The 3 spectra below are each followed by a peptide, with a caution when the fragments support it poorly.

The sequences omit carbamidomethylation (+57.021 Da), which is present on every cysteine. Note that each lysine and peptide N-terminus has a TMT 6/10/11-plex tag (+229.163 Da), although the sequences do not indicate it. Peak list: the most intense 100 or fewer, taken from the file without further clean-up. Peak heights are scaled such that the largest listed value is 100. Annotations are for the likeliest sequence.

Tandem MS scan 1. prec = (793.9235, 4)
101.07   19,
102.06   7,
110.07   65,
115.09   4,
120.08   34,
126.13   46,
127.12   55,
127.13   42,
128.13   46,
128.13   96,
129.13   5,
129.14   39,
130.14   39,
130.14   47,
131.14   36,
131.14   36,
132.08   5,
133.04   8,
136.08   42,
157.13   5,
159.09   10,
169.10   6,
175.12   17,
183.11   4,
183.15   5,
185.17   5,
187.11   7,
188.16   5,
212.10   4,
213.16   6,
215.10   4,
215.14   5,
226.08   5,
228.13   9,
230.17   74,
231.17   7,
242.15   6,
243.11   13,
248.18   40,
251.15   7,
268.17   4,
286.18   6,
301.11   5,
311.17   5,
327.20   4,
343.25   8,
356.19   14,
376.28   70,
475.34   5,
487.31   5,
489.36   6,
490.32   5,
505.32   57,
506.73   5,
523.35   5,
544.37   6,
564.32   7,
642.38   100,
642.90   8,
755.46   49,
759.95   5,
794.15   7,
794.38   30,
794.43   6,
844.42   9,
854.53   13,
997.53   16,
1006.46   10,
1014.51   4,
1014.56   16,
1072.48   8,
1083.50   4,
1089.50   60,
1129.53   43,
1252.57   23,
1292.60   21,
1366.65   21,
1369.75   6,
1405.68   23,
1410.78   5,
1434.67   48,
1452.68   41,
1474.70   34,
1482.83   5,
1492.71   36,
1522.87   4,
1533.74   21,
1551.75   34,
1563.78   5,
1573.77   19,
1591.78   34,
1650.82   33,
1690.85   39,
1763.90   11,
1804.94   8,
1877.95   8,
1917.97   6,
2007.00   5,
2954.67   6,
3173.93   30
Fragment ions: no ion series assigned
Call: no reliable match

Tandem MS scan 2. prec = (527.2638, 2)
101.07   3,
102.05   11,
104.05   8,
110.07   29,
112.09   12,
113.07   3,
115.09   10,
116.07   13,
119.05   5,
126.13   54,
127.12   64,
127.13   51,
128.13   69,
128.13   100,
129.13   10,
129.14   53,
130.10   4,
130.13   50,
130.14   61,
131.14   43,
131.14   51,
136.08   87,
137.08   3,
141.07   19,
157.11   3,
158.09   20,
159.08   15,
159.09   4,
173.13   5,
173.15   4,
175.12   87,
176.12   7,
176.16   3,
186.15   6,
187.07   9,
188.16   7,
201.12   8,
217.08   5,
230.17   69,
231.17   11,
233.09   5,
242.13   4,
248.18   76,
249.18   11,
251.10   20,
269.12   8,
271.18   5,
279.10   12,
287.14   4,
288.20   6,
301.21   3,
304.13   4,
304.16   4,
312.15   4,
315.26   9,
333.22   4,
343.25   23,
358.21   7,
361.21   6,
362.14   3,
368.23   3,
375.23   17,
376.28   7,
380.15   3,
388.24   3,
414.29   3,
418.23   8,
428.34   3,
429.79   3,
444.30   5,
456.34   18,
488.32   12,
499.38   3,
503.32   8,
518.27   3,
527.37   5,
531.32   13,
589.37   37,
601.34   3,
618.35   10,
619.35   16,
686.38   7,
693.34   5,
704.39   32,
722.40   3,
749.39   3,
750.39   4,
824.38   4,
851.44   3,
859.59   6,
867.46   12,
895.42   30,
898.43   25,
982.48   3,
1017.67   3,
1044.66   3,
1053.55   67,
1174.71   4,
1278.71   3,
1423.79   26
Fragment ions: no ion series assigned
Call: no peptide assigned

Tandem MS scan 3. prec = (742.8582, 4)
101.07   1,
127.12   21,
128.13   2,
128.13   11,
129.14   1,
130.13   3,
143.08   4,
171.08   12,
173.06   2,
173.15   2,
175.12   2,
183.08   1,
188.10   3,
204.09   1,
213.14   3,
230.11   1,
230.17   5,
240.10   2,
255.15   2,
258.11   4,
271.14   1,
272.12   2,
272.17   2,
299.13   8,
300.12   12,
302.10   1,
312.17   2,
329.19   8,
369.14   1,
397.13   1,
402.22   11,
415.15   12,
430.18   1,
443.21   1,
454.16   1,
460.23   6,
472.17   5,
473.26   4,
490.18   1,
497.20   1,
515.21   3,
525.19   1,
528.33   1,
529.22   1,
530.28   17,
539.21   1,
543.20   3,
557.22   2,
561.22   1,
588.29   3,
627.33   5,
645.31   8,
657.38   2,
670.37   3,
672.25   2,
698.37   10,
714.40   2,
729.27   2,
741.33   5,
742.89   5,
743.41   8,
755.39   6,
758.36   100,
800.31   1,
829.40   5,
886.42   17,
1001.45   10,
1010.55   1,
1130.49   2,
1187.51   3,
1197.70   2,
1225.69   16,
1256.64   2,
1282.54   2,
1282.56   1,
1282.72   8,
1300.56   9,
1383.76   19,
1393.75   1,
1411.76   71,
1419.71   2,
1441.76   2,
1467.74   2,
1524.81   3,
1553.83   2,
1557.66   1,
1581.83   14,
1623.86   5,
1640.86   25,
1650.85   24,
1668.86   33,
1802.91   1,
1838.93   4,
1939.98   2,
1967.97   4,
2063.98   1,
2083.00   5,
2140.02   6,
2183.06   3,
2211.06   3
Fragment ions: no ion series assigned
Call: no peptide assigned

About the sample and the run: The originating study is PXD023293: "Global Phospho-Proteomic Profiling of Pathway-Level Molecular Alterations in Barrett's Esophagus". The sample under study is from Homo sapiens. Biopsies lysed in 8 M urea, homogenized, reduced/alkylated, trypsin digested, TMT-11plex labelled and pooled; offline reverse-phase fractionation (discovery cohort); TiO2 phosphopeptide enrichment; Easy nLC 1200 nanoflow LC on Q Exactive HF-X, HCD; MaxQuant search. The proteins underwent trypsin digestion. Spectrometer: Q Exactive HF-X. Charge deconvolution was applied to those fragments whose charge was readable.